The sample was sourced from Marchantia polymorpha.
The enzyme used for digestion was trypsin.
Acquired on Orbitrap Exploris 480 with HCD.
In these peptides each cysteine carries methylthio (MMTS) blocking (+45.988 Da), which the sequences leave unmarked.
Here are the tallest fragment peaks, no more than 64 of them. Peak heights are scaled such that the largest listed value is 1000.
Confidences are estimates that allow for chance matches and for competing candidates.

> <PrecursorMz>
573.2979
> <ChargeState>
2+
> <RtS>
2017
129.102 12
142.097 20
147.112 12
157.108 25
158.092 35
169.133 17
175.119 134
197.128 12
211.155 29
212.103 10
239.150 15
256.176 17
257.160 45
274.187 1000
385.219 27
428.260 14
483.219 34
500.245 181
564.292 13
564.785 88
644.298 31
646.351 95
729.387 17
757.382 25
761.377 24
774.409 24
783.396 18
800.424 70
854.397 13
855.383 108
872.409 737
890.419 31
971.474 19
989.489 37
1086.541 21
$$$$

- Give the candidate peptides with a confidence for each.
  RVEDGSLDVR
Conf.: 99%

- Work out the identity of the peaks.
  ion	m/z
y1	175.12
y2	274.19
y6	646.35
y7	761.38
y8	890.42
y9	989.49
b2	256.18
b3	385.22
b4	500.25
b6	644.30
b7	757.38
b8	872.41
b9	971.47
y1-H2O	157.11
y1-NH3	158.09
y2-NH3	257.16
b2-NH3	239.15
b4-NH3	483.22
b8-H2O	854.40
b8-NH3	855.38
a7	729.39
prec-H2O++	564.29
prec-NH3++	564.79

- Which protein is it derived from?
  Uncharacterized protein (Mp_4g15120, A0AAF6BA33), residues 662 to 671 (other genes whose proteins hold it: 1).